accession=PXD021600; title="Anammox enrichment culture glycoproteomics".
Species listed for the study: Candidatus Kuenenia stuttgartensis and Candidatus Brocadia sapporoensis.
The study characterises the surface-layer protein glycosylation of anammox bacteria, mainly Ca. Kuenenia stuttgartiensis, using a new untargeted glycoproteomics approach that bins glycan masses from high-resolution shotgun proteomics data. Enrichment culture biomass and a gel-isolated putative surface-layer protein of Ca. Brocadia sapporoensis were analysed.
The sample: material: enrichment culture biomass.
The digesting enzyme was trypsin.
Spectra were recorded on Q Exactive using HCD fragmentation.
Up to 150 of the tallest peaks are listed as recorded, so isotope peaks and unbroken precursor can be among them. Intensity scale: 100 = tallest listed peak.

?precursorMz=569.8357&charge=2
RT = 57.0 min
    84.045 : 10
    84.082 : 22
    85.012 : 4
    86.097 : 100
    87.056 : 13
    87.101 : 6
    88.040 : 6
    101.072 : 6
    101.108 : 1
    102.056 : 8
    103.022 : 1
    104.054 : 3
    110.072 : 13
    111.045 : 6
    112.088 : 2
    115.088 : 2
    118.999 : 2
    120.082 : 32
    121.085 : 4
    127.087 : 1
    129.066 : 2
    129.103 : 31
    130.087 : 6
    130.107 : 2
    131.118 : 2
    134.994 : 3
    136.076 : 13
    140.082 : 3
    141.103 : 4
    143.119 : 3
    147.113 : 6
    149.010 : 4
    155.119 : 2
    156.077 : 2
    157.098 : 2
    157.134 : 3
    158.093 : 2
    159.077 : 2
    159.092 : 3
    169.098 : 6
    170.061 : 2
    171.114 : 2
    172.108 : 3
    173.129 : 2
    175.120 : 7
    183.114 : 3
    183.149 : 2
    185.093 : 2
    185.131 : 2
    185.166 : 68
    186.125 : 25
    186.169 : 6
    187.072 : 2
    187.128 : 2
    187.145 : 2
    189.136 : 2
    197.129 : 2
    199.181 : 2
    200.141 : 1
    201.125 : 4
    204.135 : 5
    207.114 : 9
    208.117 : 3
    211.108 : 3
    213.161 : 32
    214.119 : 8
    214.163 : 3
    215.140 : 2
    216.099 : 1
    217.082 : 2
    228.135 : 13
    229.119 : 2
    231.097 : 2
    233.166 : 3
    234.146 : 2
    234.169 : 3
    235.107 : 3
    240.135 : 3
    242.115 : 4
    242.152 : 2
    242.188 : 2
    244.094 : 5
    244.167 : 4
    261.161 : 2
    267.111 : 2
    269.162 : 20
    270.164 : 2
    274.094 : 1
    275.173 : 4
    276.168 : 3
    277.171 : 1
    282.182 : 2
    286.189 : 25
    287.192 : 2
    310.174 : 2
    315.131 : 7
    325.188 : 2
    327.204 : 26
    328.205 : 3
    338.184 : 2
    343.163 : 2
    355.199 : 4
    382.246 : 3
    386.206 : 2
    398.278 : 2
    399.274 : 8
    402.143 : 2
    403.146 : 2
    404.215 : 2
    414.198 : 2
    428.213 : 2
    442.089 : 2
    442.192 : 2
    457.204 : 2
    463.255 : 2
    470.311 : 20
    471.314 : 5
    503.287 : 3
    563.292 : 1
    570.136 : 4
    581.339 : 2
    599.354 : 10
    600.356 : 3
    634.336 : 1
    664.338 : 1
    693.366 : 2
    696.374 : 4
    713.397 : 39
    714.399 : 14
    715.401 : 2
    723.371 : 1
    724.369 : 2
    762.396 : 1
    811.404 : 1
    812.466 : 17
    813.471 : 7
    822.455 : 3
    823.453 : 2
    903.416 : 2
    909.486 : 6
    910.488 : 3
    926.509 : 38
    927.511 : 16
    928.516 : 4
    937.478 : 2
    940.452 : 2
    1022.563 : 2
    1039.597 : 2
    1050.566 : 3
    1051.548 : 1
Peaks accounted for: 189.136 = y1+ +R(+14.02); 286.189 = y2+ +P; 399.274 = y3+ +L; 470.311 = y4+ +A; 599.354 = y5+ +E; 713.397 = y6+ +N; 812.466 = y7+ +V; 926.509 = y8+ +N; 1039.597 = y9+ +L; 213.161 = b2+ +VL; 327.204 = b3+ +N; 172.108 = y1-NH3+; 269.162 = y2-NH3+; 382.246 = y3-NH3+; 581.339 = y5-H2O+; 696.374 = y6-NH3+; 909.486 = y8-NH3+; 1022.563 = y9-NH3+; 310.174 = b3-NH3+; 723.371 = b7-NH3+; 185.166 = a2+; 157.134 = int. AL-CO; 185.131 = int. AL; 186.125 = int. NV-CO; 200.141 = int. LN-CO; 214.119 = int. NV; 216.099 = int. NE-CO; 228.135 = int. LN; 244.094 = int. NE; 282.182 = int. ALP; 315.131 = int. NEA; 343.163 = int. VNE; 414.198 = int. VNEA; 428.213 = int. NEAL; 457.204 = int. NVNE; 84.045 = imm E-H2O; 86.097 = imm L/I; 87.056 = imm N; 102.056 = imm E; 87.101 = imm L/I M+1; 186.169 = a2+ M+1; 187.128 = int. NV-CO M+1; 214.163 = b2+ M+1; 270.164 = y2-NH3+ M+1; 287.192 = y2+ M+1; 328.205 = b3+ M+1; 471.314 = y4+ M+1; 600.356 = y5+ M+1; 714.399 = y6+ M+1; 715.401 = y6+ M+2; 813.471 = y7+ M+1; 910.488 = y8-NH3+ M+1; 927.511 = y8+ M+1; 928.516 = y8+ M+2
Rank 1: VLNVNEALPR(+14.02) 0.85 / something else 0.15
Mods: methylation on R10 | Molecular formula: C50H87N15O15 | Calculated mass: 1137.6506 Da | Precursor error: +5.5 ppm | Cleavages seen: 9 of 9 | Taxon: Kuenenia stuttgartiensis | Precursor neutral mass: 1137.657 Da